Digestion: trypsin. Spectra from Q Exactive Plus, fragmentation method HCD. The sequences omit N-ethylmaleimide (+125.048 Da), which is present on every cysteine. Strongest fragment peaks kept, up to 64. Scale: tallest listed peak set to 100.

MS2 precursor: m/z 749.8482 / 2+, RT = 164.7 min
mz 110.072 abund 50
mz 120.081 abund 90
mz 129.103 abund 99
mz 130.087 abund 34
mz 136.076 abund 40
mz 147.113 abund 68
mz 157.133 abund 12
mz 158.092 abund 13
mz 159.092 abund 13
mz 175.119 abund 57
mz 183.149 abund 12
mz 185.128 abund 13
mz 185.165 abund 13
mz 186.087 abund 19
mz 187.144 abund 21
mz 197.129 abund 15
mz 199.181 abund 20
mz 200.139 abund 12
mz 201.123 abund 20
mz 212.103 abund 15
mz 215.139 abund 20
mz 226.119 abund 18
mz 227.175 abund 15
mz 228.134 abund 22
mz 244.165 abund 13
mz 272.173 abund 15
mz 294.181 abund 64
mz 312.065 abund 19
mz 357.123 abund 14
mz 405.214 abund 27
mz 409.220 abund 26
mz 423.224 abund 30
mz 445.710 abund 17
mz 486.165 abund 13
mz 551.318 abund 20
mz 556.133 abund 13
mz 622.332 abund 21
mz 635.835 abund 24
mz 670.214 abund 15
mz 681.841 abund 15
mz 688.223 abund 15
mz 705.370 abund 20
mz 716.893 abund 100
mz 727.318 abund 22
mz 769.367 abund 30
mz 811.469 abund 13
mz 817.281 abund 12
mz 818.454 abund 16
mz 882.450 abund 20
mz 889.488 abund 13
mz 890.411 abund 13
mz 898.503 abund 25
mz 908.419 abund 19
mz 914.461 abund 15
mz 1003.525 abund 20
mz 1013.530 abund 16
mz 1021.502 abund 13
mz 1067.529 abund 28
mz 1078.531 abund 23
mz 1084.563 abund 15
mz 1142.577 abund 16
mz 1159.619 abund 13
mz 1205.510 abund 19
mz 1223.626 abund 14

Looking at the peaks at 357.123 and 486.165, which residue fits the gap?
The step is 129.042; glutamate (E) has residue mass 129.043 and matches it.

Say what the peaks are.
129.103 (y1-H2O), 120.081 (F immonium), 147.113 (y1), 294.181 (y2), 130.087 (y1-NH3), 423.224 (y3), 405.214 (y3-H2O), 898.503 (y7), 551.318 (y4), 1205.510 (b9), 1142.577 (y9), 1013.530 (y8), 670.214 (b5-H2O), 688.223 (b5), 357.123 (b2), 811.469 (y6), 486.165 (b3), 817.281 (b6-H2O)

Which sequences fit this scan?
CQEDSFLKEFK [high]

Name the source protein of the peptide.
LD13611p (anon-EST:Posey113, Q9W4R9), residues 5 to 15.